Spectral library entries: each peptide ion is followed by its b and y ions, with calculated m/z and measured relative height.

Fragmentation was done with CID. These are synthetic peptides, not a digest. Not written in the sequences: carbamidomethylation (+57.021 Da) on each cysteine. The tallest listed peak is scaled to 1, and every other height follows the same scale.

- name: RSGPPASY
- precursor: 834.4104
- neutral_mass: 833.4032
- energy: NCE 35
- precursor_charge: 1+
244.140 0.120 (b2)
269.113 0.020 (y2)
301.162 0.240 (b3)
398.215 0.020 (b4)
437.203 0.150 (y4)
495.267 0.060 (b5)
534.256 1.000 (y5)
566.305 0.430 (b6)
591.277 0.260 (y6)
653.337 0.950 (b7)
678.309 0.110 (y7)

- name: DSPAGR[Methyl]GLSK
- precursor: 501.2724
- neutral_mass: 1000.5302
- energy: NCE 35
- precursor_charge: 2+
203.066 0.020 (b2)
234.145 0.030 (y2)
299.651 0.030 (b6^2)
300.119 0.010 (b3)
351.716 0.020 (y7^2)
371.156 0.030 (b4)
384.704 0.020 (b8^2)
400.243 0.470 (y8^2)
404.250 0.040 (y4)
428.178 0.050 (b5)
443.759 1.000 (y9^2)
574.367 0.020 (y5)
598.294 0.010 (b6)
631.389 0.040 (y6)
702.426 0.030 (y7)
768.400 0.040 (b8)
799.478 0.050 (y8)
855.432 0.040 (b9)

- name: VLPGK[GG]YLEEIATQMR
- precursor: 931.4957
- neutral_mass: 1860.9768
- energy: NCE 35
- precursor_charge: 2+
434.218 0.010 (y3)
535.266 0.040 (y4)
606.303 0.050 (y5)
719.387 0.030 (y6)
748.382 0.010 (y11^2)
825.419 1.000 (y13^2)
848.429 0.020 (y7)
881.961 0.030 (y14^2)
885.519 0.020 (b7)
977.472 0.030 (y8)
1014.562 0.010 (b8)
1090.556 0.030 (y9)
1253.620 0.050 (y10)
1256.688 0.020 (b10)
1327.726 0.020 (b11)
1649.832 0.010 (y13)

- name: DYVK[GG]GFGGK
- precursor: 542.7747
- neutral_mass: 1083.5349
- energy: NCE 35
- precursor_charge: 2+
204.134 0.040 (y2)
233.126 0.030 (y5^2)
261.156 0.180 (y3)
279.098 0.540 (b2)
354.195 0.040 (y6^2)
378.166 0.200 (b3)
403.730 0.830 (y7^2)
408.224 0.100 (y4)
465.246 1.000 (y5)
485.261 0.360 (y8^2)
620.304 0.250 (b4)
677.325 0.030 (b5)
707.383 1.000 (y6)
806.452 0.470 (y7)
824.394 0.110 (b6)
881.415 0.040 (b7)
938.437 0.030 (b8)

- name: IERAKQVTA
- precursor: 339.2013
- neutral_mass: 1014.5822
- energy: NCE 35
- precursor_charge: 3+
191.103 0.070 (y2)
243.134 0.030 (b2)
387.235 0.060 (y7^2)
399.235 0.040 (b3)
413.251 0.250 (b7^2)
451.756 0.390 (y8^2)
463.775 1.000 (b8^2)
470.272 0.010 (b4)

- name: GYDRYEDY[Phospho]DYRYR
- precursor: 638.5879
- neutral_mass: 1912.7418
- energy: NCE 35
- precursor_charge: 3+
329.177 1.000 (y4^2)
338.182 0.080 (y2)
386.690 0.030 (y5^2)
392.667 0.010 (b6^2)
450.180 0.020 (b7^2)
492.220 0.070 (b4)
494.283 0.020 (y3)
508.205 0.460 (y6^2)
565.719 0.090 (y7^2)
629.208 0.290 (b9^2)
630.240 0.080 (y8^2)
655.283 0.020 (b5)
711.772 0.090 (y9^2)
772.374 0.010 (y5)
784.326 0.050 (b6)
788.791 0.060 (b11^2)
789.822 0.020 (y10^2)
847.336 0.030 (y11^2)
870.322 0.060 (b12^2)
899.353 0.310 (b7)
1015.403 0.010 (y6)
1130.430 0.010 (y7)
1257.410 0.260 (b9)
1259.473 0.010 (y8)

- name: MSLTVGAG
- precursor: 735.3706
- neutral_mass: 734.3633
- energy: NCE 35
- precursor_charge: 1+
303.166 0.091 (y4)
332.164 0.023 (b3)
404.214 0.159 (y5)
433.212 0.182 (b4)
517.298 0.114 (y6)
532.280 0.818 (b5)
589.301 0.250 (b6)
660.339 1.000 (b7)

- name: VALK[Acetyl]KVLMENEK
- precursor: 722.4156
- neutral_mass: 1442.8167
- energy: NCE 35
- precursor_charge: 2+
276.155 0.040 (y2)
284.197 0.150 (b3)
341.237 0.070 (b6^2)
390.198 0.200 (y3)
397.779 0.030 (b7^2)
454.302 0.260 (b4)
495.768 0.020 (y8^2)
519.241 0.260 (y4)
527.820 0.020 (b9^2)
580.821 0.410 (y9^2)
582.397 0.140 (b5)
584.842 0.020 (b10^2)
637.363 0.900 (y10^2)
649.363 0.060 (b11^2)
650.281 0.620 (y5)
672.881 0.370 (y11^2)
681.466 0.530 (b6)
763.365 0.670 (y6)
794.550 0.420 (b7)
862.434 1.000 (y7)
925.590 0.260 (b8)
990.529 1.000 (y8)
1054.633 0.270 (b9)
1160.634 0.240 (y9)
1168.676 0.090 (b10)
1273.718 0.090 (y10)
1297.718 0.130 (b11)

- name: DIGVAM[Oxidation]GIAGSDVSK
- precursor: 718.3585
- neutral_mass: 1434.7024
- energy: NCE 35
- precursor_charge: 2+
229.118 0.060 (b2)
234.145 0.060 (y2)
286.140 0.160 (b3)
333.213 0.040 (y3)
385.208 0.180 (b4)
448.240 0.120 (y4)
456.245 0.110 (b5)
490.740 0.030 (y10^2)
526.258 0.130 (y11^2)
535.272 0.120 (y5)
575.792 0.080 (y12^2)
592.294 0.610 (y6)
603.281 0.210 (b6)
604.303 0.720 (y13^2)
660.302 0.110 (b7)
663.331 0.810 (y7)
773.386 0.480 (b8)
776.415 0.110 (y8)
833.436 0.560 (y9)
844.423 0.340 (b9)
901.445 0.060 (b10)
980.472 0.460 (y10)
988.477 0.100 (b11)
1051.509 1.000 (y11)
1103.504 0.050 (b12)
1150.577 0.040 (y12)
1202.572 0.140 (b13)
1207.599 0.140 (y13)
1289.604 0.060 (b14)

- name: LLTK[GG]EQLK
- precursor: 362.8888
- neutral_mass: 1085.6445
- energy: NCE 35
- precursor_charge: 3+
147.113 0.020 (y1)
227.175 0.210 (b2)
260.197 0.060 (y2)
285.684 0.020 (b4^2)
328.223 0.020 (b3)
350.205 0.010 (b5^2)
380.222 0.030 (y5^2)
388.255 0.030 (y3)
414.235 0.010 (b6^2)
430.745 1.000 (y6^2)
487.287 0.370 (y7^2)
517.298 0.060 (y4)

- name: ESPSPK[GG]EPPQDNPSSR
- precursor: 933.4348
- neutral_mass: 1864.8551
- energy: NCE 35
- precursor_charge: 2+
446.236 0.070 (y4)
560.279 0.210 (y5)
675.306 0.030 (y6)
684.829 0.020 (y11^2)
733.355 0.760 (y12^2)
740.357 0.030 (b6)
776.871 0.010 (y13^2)
825.398 0.680 (y14^2)
869.400 0.330 (b7)
900.417 0.040 (y8)
997.470 1.000 (y9)
1126.512 0.110 (y10)
1306.591 0.040 (b11)
1420.634 0.020 (b12)
1465.703 0.020 (y12)

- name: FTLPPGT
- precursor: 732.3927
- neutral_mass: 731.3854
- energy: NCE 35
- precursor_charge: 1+
274.140 0.060 (y3)
371.193 1.000 (y4)
459.260 0.030 (b4)
484.277 0.110 (y5)
585.324 0.020 (y6)
613.334 0.120 (b6)

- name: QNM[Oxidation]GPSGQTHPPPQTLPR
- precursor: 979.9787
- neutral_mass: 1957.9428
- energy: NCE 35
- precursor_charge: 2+
486.303 0.043 (y4)
688.272 0.021 (b7)
711.415 0.043 (y6)
785.410 0.043 (y15^2)
808.468 0.085 (y7)
905.520 1.000 (y8)
1042.579 0.043 (y9)
1054.437 0.149 (b10)

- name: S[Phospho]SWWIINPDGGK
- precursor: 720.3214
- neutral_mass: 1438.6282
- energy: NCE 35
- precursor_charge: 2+
261.156 0.030 (y3)
376.183 0.010 (y4)
441.117 0.310 (b3)
473.235 0.370 (y5)
500.267 0.030 (y9^2)
587.278 1.000 (y6)
593.306 0.130 (y10^2)
627.196 0.290 (b4)
700.362 0.740 (y7)
740.280 0.220 (b5)
813.446 0.570 (y8)
853.364 0.240 (b6)
967.407 0.130 (b7)
999.526 0.430 (y9)
1179.487 0.020 (b9)